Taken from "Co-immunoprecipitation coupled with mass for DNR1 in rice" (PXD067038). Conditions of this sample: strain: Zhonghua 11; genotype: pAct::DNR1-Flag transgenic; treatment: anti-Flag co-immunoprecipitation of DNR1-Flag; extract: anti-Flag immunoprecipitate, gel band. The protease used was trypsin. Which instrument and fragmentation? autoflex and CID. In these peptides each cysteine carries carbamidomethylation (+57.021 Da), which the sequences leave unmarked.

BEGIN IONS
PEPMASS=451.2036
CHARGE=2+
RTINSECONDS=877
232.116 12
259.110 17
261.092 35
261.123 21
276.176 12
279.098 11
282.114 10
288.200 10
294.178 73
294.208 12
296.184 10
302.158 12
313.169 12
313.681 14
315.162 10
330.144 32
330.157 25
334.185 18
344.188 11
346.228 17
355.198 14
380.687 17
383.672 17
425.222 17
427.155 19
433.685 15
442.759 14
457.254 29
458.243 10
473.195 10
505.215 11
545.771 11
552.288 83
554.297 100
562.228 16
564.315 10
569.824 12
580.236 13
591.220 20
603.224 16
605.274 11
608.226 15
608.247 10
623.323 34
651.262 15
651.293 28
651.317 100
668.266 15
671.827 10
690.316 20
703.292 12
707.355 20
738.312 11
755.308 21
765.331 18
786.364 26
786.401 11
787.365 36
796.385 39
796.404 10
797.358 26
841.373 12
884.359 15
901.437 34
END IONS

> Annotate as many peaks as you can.
294.178,y(2) +FK
457.254,y(3) +Y
554.297,y(4) +P
623.323,y(5) +S(-h2o)
279.098,b(2) +DY
608.226,b(5) +S(-h2o)PY
755.308,b(6) +F
427.155,b(4)-H2O
330.144,int(YS(-h2o)P)

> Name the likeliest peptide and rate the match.
DYS(-h2o)PYFK
Match confidence: 0.85
Other candidates: D(-h2o)YSPYFK (confidence 0.05)
Localization is not certain.

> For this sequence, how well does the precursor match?
The error is -10.1 ppm relative to the theoretical m/z of 451.2082.